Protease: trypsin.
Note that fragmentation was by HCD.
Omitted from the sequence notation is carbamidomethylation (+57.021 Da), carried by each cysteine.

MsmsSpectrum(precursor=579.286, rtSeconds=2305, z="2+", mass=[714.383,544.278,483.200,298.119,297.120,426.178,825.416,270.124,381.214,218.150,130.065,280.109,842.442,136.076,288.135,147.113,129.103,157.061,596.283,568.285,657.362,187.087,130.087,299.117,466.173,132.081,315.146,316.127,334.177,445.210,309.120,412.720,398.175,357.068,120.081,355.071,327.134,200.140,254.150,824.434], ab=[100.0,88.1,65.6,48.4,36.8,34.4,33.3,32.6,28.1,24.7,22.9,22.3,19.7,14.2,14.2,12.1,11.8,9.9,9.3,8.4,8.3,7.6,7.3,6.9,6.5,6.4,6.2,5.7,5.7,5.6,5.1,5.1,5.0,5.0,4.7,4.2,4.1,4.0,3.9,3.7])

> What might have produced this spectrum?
{"EWQGIYYAK": "confident, 99%"}

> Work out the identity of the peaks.
129.103 (y1-H2O), 130.087 (y1-NH3), 136.076 (immonium Y), 147.113 (y1), 200.140 (y2-H2O), 218.150 (y2), 288.135 (a2), 298.119 (b2-H2O), 315.146 (internal WQ), 316.127 (b2), 327.134 (internal YY), 334.177 (internal GIY), 381.214 (y3), 398.175 (internal YYA), 426.178 (b3-H2O), 483.200 (b4-H2O), 544.278 (y4), 596.283 (b5-H2O), 657.362 (y5), 714.383 (y6), 825.416 (y7-NH3), 842.442 (y7)

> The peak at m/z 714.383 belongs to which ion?
The ion at m/z 714.383 is y6, corresponding to the last 6 residues (GIYYAK), charge 1+.

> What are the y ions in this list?
y1, y2, y3, y4, y5, y6 and y7.

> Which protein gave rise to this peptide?
High affinity cAMP-specific and IBMX-insensitive 3',5'-cyclic phosphodiesterase 8A (PDE8A, O60658), residues 285 to 293.

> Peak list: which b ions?
b2.